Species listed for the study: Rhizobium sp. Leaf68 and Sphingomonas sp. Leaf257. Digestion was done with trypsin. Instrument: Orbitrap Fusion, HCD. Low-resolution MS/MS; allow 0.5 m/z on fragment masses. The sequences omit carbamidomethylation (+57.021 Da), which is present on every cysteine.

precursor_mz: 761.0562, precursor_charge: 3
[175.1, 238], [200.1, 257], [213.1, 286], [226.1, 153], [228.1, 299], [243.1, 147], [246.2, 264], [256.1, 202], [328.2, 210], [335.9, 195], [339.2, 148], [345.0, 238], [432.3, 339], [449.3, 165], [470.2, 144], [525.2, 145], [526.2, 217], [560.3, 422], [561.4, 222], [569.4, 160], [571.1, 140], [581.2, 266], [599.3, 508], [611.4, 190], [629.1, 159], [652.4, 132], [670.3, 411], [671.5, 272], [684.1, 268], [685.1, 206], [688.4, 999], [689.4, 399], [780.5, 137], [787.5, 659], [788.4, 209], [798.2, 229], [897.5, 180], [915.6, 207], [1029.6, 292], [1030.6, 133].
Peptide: GTDPDIAQVQVQNQVQQSVAR (0.99)
Monoisotopic mass: 2280.1458 Da | Intensity explained: 65% | Bond coverage: 12 of 20 | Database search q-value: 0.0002 | Observed mass: 2280.147 Da | Order taken from the database: G1-I6, Q8-V9, V11-Q12, S18-V19
Assigned peaks:
[175.1, 238] [y1], [200.1, 257] [?], [213.1, 286] [?], [226.1, 153] [?], [228.1, 299] [y2-H2O], [243.1, 147] [?], [246.2, 264] [y2], [256.1, 202] [b3-H2O], [328.2, 210] [y3-NH3], [335.9, 195] [?], [339.2, 148] [?], [345.0, 238] [?], [432.3, 339] [y4], [449.3, 165] [?], [470.2, 144] [?], [525.2, 145] [?], [526.2, 217] [?], [560.3, 422] [y5], [561.4, 222] [?], [569.4, 160] [?], [571.1, 140] [?], [581.2, 266] [b6-H2O], [599.3, 508] [b6], [611.4, 190] [?], [629.1, 159] [y11++], [652.4, 132] [?], [670.3, 411] [b7], [671.5, 272] [?], [684.1, 268] [b13++ or y12-H2O++], [685.1, 206] [?], [688.4, 999] [y6], [689.4, 399] [y6 isotope], [780.5, 137] [b8-H2O], [787.5, 659] [y7], [788.4, 209] [y7 isotope], [798.2, 229] [?], [897.5, 180] [b9], [915.6, 207] [y8], [1029.6, 292] [y9], [1030.6, 133] [y9 isotope].